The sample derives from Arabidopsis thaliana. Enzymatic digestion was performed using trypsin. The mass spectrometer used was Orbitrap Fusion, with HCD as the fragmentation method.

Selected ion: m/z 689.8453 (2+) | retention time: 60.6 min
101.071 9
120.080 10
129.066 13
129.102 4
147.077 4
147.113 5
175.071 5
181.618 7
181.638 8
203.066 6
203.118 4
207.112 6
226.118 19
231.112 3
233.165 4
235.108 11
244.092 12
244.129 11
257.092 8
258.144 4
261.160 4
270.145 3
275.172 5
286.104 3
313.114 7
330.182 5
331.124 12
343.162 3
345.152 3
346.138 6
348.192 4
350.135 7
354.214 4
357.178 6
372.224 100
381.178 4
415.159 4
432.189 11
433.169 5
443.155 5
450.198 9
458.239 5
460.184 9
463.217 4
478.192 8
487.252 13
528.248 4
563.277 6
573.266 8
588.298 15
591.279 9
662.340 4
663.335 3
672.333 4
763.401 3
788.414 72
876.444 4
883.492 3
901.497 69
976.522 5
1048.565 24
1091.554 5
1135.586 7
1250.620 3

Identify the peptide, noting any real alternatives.
1. GADSFLVTTDPQK - 99%

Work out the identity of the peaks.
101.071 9 a2
120.080 10 Imm-F
129.066 13 b2
129.102 4 y1-H2O
147.077 4 ?
147.113 5 y1
175.071 5 internal DS-CO
181.618 7 ?
181.638 8 ?
203.066 6 internal DS
203.118 4 ?
207.112 6 internal SF-CO
226.118 19 internal PQ
231.112 3 ?
233.165 4 internal FL-CO
235.108 11 internal SF
244.092 12 b3
244.129 11 ?
257.092 8 ?
258.144 4 y2-NH3
261.160 4 internal FL
270.145 3 ?
275.172 5 y2
286.104 3 ?
313.114 7 b4-H2O
330.182 5 internal SFL-H2O
331.124 12 b4
343.162 3 ?
345.152 3 ?
346.138 6 ?
348.192 4 internal SFL
350.135 7 internal DSF
354.214 4 y3-H2O
357.178 6 ?
372.224 100 y3
381.178 4 ?
415.159 4 ?
432.189 11 ?
433.169 5 ?
443.155 5 ?
450.198 9 a5
458.239 5 ?
460.184 9 b5-H2O
463.217 4 internal DSFL
478.192 8 b5
487.252 13 y4
528.248 4 ?
563.277 6 ?
573.266 8 b6-H2O
588.298 15 y5
591.279 9 b6
662.340 4 ?
663.335 3 ?
672.333 4 b7-H2O
763.401 3 ?
788.414 72 y7
876.444 4 ?
883.492 3 y8-H2O
901.497 69 y8
976.522 5 ?
1048.565 24 y9
1091.554 5 ?
1135.586 7 ?
1250.620 3 y11

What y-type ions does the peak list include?
y1, y2, y3, y4, y5, y7, y8, y9 and y11.

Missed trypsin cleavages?
No.

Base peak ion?
At m/z 372.224 the ion is y3, which denotes the last 3 residues (PQK), charge 1+.